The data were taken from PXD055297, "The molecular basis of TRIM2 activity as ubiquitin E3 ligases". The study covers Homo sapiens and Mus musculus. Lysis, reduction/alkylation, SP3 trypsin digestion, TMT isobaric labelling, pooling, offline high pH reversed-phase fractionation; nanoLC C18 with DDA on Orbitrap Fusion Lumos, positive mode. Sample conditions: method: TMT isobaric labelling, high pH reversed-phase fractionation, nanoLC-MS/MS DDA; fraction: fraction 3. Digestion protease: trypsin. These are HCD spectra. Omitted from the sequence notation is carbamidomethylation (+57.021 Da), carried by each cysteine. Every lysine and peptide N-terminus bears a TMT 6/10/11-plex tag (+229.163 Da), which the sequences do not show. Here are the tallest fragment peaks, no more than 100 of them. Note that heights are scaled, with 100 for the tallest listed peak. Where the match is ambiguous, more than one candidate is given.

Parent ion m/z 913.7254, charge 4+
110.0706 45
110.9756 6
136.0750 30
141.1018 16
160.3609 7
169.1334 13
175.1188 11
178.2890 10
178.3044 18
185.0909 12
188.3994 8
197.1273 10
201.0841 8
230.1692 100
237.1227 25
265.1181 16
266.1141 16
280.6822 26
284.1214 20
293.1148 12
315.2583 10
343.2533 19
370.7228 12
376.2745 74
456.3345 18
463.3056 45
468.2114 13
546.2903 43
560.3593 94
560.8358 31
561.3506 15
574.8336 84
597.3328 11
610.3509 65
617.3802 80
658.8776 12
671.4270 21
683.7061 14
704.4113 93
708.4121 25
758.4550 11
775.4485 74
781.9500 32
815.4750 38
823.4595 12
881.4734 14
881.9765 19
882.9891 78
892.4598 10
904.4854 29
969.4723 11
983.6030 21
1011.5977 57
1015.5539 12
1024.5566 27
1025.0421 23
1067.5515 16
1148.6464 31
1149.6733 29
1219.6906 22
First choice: LLSQSGPVHAPVFTM[Oxidation]SVDVDGTTYEASGPSK - high, 99%
Modified residues: oxidation on M15
Formula: C155[13C]8H257N37[15N]2O53S
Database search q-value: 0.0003
Observed mass: 3650.872 Da
Residues whose order the peaks leave open: S3-Q4, P7-V8, T14-T23
Peak assignments: y(1) +K at 376.2745; y(2) +S at 463.3056; y(3) +P at 560.3593; y(3) 2+ at 280.6822; y(4) +G at 617.3802; y(5) +S at 704.4113; y(6) +A at 775.4485; y(7) +E at 904.4854; y(8) +Y at 1067.5515; b(1) +L at 343.2533; b(2) +L at 456.3345; b(4) +SQ at 671.4270; b(5) +S at 758.4550; b(6) +G at 815.4750; b(8) +PV at 1011.5977; b(9) +H at 1148.6464; b(9) 2+ at 574.8336; b(10) +A at 1219.6906; b(10) 2+ at 610.3509; b(11) 2+ +P at 658.8776; b(12) 2+ +V at 708.4121; b(13) 2+ +F at 781.9500; b(14)-H2O 2+ at 823.4595; a(1) at 315.2583; a(8) at 983.6030; internal PV-CO at 169.1334; internal PS at 185.0909; internal PV at 197.1273; internal EA at 201.0841; internal TY-CO at 237.1227; internal TY at 265.1181; H immonium at 110.0706; Y immonium at 136.0750; cleaved tag at 230.1692